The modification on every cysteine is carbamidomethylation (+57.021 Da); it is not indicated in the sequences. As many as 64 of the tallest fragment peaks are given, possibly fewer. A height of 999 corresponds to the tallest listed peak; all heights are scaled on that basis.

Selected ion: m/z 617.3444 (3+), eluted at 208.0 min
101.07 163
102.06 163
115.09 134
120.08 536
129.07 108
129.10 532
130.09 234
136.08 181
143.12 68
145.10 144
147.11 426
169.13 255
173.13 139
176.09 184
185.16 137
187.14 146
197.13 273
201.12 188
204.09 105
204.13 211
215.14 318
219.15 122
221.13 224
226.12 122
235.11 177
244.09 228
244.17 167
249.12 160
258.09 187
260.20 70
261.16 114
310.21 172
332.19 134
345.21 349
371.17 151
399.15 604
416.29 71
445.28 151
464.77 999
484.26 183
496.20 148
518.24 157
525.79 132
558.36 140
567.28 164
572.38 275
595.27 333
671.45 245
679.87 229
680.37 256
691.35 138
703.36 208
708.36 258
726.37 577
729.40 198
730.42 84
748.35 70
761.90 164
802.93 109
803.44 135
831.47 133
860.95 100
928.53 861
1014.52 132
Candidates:
1. LTLPN(+0.98)GEPVPCLLLANK (99%)
Modified residues: deamidation on N5
Calculated monoisotopic mass: 1849.0019 Da
Matched intensity: 54%
Bonds covered: 11 of 16
Source protein: Ras-related protein Rab-7L1 (RAB29, O14966)
Residues: 110-126
Species: Homo sapiens
Observed mass: 1849.011 Da
Order not shown by the fragments: L1-T2, P4-E7, P8-V9
Peak labels:
464.77  y8++
928.53  y8
399.15  PN(+0.98)GE internal
726.37  b7
129.10  y1-H2O
147.11  y1
595.27  PN(+0.98)GEPV internal
215.14  b2
197.13  b2-H2O
708.36  b7-H2O
680.37  PVPCLL internal
671.45  y6
130.09  y1-NH3
484.26  PCLL internal
310.21  b3-H2O
761.90  y14++
102.06  Imm-E
371.17  PCL internal
445.28  y4
496.20  PN(+0.98)GEP internal
187.14  a2
558.36  y5
332.19  y3
831.47  y7
261.16  y2

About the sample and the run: Sample: Homo sapiens. Experimental condition: material: colorectal tissue, microdissected cells (FFPE); clinical group: adenoma. Digested with trypsin. Ion dissociation was performed by HCD.